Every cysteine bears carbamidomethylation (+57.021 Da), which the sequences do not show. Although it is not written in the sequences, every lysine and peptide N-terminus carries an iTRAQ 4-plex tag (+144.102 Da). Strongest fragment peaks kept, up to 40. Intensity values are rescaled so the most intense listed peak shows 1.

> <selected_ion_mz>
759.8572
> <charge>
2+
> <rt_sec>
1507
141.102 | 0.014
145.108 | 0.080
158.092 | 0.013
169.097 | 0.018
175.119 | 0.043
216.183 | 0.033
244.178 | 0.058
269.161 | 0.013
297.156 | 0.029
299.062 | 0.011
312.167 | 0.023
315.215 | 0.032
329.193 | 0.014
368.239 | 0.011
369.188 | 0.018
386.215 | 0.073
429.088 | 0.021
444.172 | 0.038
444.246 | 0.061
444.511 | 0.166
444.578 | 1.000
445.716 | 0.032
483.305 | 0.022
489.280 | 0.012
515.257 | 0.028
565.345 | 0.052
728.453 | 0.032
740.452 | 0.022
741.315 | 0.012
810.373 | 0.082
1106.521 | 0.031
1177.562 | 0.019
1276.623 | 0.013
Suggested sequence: VAPAQPS(ph)EEGPGR
ID confidence: 0.99
Monoisotopic mass: 1517.6997 Da; Error: +0.1 ppm; Share of listed intensity explained: 28%; Cleavages seen: 7 of 12; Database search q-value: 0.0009; Protein: Eukaryotic translation initiation factor 4B (EIF4B, P23588); Protein's organism: Homo sapiens; Observed mass: 1517.700 Da; Order not fixed by the main ion series: P3-A4, Q5-E8, P11-G12
Marked peaks:
145.108 cleaved tag
158.092 y1-17
175.119 y1
216.183 a1
244.178 b1
297.156 int PAQ
312.167 y3-17
315.215 b2
329.193 y3
369.188 y4-17
386.215 y4
483.305 b4
515.257 y5
810.373 y8-98
1106.521 y11-98
1177.562 y12-98

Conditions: organism=Homo sapiens. Sample conditions: strain: HCT116; material: cells; extract: IMAC phosphopeptide enrichment; itraq mix: metastatic clone (116, 117) and non-metastatic parent clone (114, 115). Enzymatic digestion was performed using trypsin. The measurements were made on LTQ Orbitrap Velos.